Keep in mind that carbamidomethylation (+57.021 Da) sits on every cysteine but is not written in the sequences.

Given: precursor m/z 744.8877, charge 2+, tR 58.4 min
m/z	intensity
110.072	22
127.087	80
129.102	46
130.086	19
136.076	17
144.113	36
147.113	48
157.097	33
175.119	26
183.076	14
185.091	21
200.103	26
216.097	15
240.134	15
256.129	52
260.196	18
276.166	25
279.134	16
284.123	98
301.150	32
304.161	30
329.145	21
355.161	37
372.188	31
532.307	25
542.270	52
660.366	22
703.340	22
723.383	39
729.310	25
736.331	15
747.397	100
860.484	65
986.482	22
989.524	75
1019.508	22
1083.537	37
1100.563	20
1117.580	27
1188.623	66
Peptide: [+43.0058]-KEAQELSQNSAIK - 98%
PTMs: carbamylation on the N-terminus | Molecular formula: C61H105N19O24 | Calculated monoisotopic mass: 1487.7580 Da | Protein: Nucleolar RNA helicase 2 (DDX21, Q9NR30) | Position in protein: 449-461 | Protein's organism: Homo sapiens | Residues whose order the peaks leave open: K1-E2, N9-A11
Ion assignments:
| m/z | ion |
|---|---|
| 747.40 | y7 |
| 284.12 | b2-NH3 |
| 989.52 | y9 |
| 1188.62 | y11 |
| 860.48 | y8 |
| 147.11 | y1 |
| 129.10 | y1-H2O |
| 355.16 | b3-NH3 |
| 144.11 | a1 |
| 301.15 | b2 |
| 372.19 | b3 |
| 1117.58 | y10 |
| 200.10 | internal AQ |
| 532.31 | y5 |
| 660.37 | y6 |
| 329.15 | internal EAQ |
| 1100.56 | y10-NH3 |
| 130.09 | y1-NH3 |
| 260.20 | y2 |
| 216.10 | internal SQ |

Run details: The biological source of the sample is Homo sapiens. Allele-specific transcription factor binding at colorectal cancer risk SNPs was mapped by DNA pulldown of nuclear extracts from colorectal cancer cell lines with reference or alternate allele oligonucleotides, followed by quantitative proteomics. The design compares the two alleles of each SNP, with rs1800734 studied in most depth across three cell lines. The peptides come from proteins digested with trypsin. Fragmented using HCD.